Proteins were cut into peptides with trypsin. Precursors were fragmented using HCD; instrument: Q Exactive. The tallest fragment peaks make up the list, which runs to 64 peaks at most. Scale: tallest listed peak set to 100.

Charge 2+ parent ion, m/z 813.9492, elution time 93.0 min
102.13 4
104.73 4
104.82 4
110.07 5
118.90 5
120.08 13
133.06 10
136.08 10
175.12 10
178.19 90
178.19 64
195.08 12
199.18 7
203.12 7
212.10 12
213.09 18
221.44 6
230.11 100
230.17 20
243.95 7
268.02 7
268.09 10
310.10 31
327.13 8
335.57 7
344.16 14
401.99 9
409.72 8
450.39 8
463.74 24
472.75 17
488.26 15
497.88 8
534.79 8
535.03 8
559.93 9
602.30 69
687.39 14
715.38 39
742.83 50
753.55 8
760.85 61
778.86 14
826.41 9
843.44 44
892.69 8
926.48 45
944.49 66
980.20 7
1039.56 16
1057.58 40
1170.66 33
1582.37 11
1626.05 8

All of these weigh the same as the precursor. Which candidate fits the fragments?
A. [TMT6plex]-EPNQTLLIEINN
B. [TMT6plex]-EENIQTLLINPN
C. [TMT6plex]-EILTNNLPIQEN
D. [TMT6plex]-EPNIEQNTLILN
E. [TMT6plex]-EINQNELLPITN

Pick B, [TMT6plex]-EENIQTLLINPN. Counting the matched b and y ions gives 3 for A, 10 for B, 1 for C, 4 for D and 1 for E.

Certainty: 0.99
Explained peaks:
- y2+, 230.11
- b3+, 602.30
- b6+, 944.49
- b6-H2O+, 926.48
- b5+, 843.44
- b7+, 1057.58
- b4+, 715.38
- b8+, 1170.66
- cleaved tag, 230.17
- y2-NH3+, 213.09
- b7-H2O+, 1039.56
- b2+, 488.26
- y3+, 344.16
- a4+, 687.39
- y2-H2O+, 212.10
- y1+, 133.06
- b5-NH3+, 826.41
- y3-NH3+, 327.13